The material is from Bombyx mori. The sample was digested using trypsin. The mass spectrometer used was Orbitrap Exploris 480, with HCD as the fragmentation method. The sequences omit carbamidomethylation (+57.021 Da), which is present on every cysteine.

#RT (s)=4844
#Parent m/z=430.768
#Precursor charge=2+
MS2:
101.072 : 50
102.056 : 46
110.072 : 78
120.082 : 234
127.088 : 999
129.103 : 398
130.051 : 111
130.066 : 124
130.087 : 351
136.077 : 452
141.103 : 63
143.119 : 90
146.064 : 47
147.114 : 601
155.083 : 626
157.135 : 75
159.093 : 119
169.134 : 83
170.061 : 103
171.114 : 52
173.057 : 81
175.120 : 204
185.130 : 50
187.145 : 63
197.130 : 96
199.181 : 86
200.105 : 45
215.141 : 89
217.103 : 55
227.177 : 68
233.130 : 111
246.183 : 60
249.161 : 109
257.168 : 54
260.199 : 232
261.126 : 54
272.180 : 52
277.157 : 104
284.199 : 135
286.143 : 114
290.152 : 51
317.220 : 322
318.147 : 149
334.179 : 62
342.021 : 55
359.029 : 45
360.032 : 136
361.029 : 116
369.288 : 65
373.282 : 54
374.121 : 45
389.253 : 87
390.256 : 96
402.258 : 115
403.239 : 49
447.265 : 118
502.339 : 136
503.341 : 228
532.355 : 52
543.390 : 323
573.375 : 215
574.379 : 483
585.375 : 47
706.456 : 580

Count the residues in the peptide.
A total of 8 residues.

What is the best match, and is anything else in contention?
- GPYLLGIK | good

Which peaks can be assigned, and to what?
127.088	a2
129.103	y1-H2O
130.087	y1-NH3
136.077	imm. Y
143.119	int. LG-CO
147.114	y1
155.083	b2
171.114	int. LG
199.181	int. LL-CO
227.177	int. LL
233.130	int. PY-CO
249.161	int. YL-CO
260.199	y2
261.126	int. PY
277.157	int. YL
284.199	int. LLG
290.152	a3
317.220	y3
318.147	b3
402.258	y7^2
447.265	int. YLLG
543.390	y5
706.456	y6
Looks chimeric with: DGLALTLR (2+), giving b2 173.057, y1 175.120, b3 286.143, y3 389.253, y4 502.339, y5 573.375